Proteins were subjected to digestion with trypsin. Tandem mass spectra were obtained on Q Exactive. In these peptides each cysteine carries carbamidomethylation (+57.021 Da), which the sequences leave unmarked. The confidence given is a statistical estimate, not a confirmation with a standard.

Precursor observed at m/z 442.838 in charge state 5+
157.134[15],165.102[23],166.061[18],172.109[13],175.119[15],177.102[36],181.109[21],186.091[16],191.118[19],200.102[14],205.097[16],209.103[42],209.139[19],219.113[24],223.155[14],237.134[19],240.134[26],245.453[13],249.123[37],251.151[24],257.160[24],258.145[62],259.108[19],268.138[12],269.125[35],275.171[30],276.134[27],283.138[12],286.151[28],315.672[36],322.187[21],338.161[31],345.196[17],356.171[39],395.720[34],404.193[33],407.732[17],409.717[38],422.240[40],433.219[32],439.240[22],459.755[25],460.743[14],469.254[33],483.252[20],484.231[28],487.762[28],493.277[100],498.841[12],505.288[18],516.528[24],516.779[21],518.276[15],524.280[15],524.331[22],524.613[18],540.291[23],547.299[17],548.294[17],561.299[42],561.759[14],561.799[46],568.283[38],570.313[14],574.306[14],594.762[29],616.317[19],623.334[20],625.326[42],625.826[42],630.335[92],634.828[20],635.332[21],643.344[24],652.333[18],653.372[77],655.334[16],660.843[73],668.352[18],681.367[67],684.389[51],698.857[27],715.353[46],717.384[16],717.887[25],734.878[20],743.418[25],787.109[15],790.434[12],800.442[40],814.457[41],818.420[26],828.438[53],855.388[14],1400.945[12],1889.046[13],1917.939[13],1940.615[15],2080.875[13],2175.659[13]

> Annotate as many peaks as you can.
y4+ 493.28, y5+ 630.34, y2-NH3+ 258.15, b7+ 828.44, b6+ 715.35, b10++ isotope 561.80, b10++ 561.30, b11-H2O++ 625.83, y7+ 814.46, y3+ 422.24, a7+ 800.44, int HAF 356.17, a2+ 249.12, y5++ 315.67, int IHAF 469.25, int GFQA 404.19, b3+ 433.22, y2+ 275.17, int HAFQ 484.23, b12++ 698.86, y6+ 743.42, y2-H2O+ 257.16, p-H2O^5 439.24, b11++ isotope 635.33, int AIH 322.19, b8++ 483.25, b11++ 634.83, y11++ 623.33, b2-H2O+ 259.11, y7++ 407.73, int PGQ 283.14

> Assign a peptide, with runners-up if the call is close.
FERPGQLHVGFQAIHAFQK, 0.99

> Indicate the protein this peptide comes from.
E1 ubiquitin-activating enzyme (A0A8C4HKC1), residues 349 to 367; the same sequence is also encoded elsewhere (other genes: 8).

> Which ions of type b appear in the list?
b3, b6, b7, b8, b10, b11 and b12.

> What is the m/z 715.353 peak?
m/z 715.353: b6+, the first 6 residues (FERPGQ), charge 1+.